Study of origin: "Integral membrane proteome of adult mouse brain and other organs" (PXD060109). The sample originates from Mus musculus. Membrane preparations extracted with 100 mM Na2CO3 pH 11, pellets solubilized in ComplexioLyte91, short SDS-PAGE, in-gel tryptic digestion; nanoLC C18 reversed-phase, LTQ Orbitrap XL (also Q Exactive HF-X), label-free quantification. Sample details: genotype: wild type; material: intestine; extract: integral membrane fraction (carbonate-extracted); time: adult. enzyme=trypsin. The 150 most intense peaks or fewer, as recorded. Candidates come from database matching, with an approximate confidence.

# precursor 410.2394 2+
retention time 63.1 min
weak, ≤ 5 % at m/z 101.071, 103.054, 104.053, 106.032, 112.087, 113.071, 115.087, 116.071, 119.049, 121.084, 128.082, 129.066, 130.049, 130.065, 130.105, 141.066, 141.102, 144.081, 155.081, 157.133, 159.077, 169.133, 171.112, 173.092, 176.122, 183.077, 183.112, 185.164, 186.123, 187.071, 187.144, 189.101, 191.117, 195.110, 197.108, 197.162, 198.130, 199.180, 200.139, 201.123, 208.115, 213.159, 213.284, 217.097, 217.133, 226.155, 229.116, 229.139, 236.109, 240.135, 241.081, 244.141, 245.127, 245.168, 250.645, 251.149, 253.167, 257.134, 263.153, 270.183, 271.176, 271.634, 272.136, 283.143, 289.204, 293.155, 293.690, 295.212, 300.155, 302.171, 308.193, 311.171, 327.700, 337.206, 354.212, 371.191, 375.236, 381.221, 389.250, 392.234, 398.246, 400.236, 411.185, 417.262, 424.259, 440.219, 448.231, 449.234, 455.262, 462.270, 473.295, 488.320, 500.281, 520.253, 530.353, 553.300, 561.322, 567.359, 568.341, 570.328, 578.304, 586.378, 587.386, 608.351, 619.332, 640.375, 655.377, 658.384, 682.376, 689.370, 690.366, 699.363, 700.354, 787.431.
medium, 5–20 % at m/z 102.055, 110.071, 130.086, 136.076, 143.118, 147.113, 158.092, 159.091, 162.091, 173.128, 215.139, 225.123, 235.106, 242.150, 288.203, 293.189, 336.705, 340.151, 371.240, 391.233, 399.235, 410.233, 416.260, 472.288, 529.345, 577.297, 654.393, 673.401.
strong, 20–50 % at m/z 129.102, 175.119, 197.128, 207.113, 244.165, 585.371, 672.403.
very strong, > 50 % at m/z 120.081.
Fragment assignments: [(175.119, "y1 +R"), (288.203, "y2 +L"), (375.236, "y3 +S"), (488.320, "y4 +L"), (585.371, "y5 +P"), (293.189, "y5^2"), (672.403, "y6 +S"), (336.705, "y6^2"), (235.106, "b2 +FS"), (158.092, "y1-NH3"), (271.176, "y2-NH3"), (567.359, "y5-H2O"), (568.341, "y5-NH3"), (654.393, "y6-H2O"), (655.377, "y6-NH3"), (327.700, "y6-H2O^2"), (217.097, "b2-H2O"), (207.113, "a2"), (173.128, "int. LS-CO"), (183.112, "int. LS-H2O"), (201.123, "int. LS"), (112.087, "Imm-R-NH3"), (120.081, "Imm-F"), (121.084, "Imm-F isotope"), (176.122, "y1 isotope"), (208.115, "a2 isotope"), (236.109, "b2 isotope"), (289.204, "y2 isotope"), (293.690, "y5^2 isotope"), (337.206, "y6^2 isotope"), (586.378, "y5 isotope"), (587.386, "y5 2nd isotope"), (673.401, "y6 isotope")]
Best match: FSPLSLR (confidence 99%)
Explained intensity: 42%; Bonds covered: 6 of 6; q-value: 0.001; Source protein: E3 ubiquitin-protein ligase MARCHF2 (Marchf2, Q8CA25); Location: 243-249; Observed mass: 818.464 Da; Order taken from the database: none
Likely interfering peptide: AKLQEEIQLR/3 at m/z 409.91, with b2 200.139, y3 416.260, y4 529.345, y5 658.384, b6 699.363, y6 787.431